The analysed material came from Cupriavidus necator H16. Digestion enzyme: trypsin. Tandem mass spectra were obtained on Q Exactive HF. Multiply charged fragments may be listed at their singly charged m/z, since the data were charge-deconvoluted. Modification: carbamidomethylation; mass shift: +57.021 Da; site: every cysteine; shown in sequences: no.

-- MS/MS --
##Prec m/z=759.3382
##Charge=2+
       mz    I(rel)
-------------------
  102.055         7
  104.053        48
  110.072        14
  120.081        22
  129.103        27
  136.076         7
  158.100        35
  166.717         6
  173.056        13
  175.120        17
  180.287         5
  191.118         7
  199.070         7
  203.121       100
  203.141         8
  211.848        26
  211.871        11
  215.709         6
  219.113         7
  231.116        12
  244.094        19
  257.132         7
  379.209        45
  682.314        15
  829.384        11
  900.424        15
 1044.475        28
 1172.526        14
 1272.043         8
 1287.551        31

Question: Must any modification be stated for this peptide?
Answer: No, nothing to report.

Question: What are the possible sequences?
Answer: MVDGAGSAFSTDGFR
ID confidence: 0.99

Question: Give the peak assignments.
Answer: a(2) 203.121, imm(M) 104.053, y(3) 379.209, y(13) 1287.551, y(10) 1044.475, imm(F) 120.081, int. DGA 244.094, y(1) 175.120, y(8) 900.424, y(6) 682.314, y(12) 1172.526, int. DG 173.056, b(2) 231.116, y(7) 829.384, int. AF-CO 191.118, int. AF 219.113

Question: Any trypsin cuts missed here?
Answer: There are none.